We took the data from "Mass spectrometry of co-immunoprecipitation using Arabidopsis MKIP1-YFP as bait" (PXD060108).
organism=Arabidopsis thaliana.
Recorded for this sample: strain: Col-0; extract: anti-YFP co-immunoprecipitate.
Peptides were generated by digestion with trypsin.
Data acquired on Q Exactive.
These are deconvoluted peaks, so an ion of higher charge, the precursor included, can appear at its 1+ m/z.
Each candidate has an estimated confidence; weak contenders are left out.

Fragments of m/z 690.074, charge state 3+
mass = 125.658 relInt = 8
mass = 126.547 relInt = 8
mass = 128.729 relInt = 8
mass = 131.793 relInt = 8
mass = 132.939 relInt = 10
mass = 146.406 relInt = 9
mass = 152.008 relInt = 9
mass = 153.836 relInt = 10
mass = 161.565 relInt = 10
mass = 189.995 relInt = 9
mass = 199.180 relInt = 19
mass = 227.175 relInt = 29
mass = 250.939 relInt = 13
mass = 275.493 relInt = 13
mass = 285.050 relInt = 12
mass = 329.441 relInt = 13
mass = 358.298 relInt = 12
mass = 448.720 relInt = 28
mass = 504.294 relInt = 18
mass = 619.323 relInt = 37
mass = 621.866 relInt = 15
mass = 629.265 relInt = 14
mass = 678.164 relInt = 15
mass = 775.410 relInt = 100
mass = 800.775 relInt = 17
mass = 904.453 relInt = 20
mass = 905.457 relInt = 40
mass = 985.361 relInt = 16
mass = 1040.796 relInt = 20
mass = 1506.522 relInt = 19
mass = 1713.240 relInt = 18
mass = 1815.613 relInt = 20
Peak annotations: y4+ = 504.294, y5+ = 619.323, y7+ = 775.410, y8+ = 904.453, b2+ = 227.175, a2+ = 199.180
Top candidate: IIVLLLTVDAIEGVDVMVR, 90%
Modifications: none | Elemental formula: C94H166N22O27S | Share of listed intensity explained: 37% | Measured neutral mass: 2067.200 Da